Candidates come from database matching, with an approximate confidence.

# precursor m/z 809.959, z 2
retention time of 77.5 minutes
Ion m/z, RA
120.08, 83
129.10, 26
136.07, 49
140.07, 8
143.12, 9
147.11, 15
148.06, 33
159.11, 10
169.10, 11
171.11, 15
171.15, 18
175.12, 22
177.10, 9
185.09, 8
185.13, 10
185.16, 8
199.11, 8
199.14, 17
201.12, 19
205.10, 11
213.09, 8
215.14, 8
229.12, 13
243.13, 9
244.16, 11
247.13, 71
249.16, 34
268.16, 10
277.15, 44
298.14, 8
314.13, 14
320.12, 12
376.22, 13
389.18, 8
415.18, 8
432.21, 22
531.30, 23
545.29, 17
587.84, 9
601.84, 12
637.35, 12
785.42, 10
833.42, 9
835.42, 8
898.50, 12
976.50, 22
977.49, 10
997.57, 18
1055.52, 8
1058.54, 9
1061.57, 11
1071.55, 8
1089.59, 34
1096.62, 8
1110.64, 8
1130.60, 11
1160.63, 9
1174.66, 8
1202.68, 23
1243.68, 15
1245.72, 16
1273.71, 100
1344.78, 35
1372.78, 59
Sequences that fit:
1) YLVLSERDILAVVE (high)
Modifications: none | Theoretical neutral mass: 1617.8978 Da | Bonds covered: 9 of 13 | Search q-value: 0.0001 | Order taken from the database: Y1-L2, S5-D8
Fragment matches: 136.07 = imm(Y), 143.12 = AV-CO internal, 148.06 = y1, 171.11 = AV internal, 171.15 = VV-CO internal, 185.13 = LA internal, 199.14 = VV internal, 201.12 = LS internal, 229.12 = y2-H2O, 247.13 = y2, 249.16 = a2, 277.15 = b2, 376.22 = b3, 545.29 = b9^2, 601.84 = b10^2, 637.35 = b11^2, 976.50 = b8, 1089.59 = b9, 1130.60 = y10, 1202.68 = b10, 1243.68 = y11, 1245.72 = a11, 1273.71 = b11, 1344.78 = a12, 1372.78 = b12

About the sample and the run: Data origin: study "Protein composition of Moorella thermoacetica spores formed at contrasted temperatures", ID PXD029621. Species sampled: Moorella thermoacetica ATCC 39073. Spores lysed by bead beating, proteins given a short SDS-PAGE migration and in-gel trypsin digestion; nanoLC C18 75-min gradient on a Q Exactive Plus, data-dependent HCD, label-free spectral counting. The proteins underwent trypsin digestion. Fragment spectra were generated by HCD and measured on Exactive Plus.